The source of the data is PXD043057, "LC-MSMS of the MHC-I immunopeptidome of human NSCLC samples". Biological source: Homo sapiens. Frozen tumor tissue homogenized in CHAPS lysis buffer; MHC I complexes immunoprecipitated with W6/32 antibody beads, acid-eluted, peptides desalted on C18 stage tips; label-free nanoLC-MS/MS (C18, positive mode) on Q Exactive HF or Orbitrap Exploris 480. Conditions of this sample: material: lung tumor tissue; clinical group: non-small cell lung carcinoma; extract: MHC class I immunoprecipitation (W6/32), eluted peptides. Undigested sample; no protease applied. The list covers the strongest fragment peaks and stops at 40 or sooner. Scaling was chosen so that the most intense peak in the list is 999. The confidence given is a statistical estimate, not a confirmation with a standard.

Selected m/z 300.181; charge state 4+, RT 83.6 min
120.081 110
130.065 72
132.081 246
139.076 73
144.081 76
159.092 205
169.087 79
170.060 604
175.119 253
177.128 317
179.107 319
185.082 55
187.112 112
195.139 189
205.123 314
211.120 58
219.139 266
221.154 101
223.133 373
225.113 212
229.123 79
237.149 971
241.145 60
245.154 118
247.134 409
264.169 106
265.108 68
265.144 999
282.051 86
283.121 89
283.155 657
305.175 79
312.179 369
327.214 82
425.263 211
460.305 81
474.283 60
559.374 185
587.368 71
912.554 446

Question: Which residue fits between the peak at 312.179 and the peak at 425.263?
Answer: Gap of 113.084 observed, consistent with residue mass 113.084 for leucine or isoleucine (L/I).

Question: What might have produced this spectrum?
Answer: WVARFILHR (confidence 0.99)

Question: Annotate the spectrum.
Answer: 912.55: y7; 312.18: y2; 175.12: y1; 425.26: y3; 159.09: immonium W; 120.08: immonium F

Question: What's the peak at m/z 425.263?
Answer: Peak m/z 425.263 -> y3: the last 3 residues (LHR), charge 1+.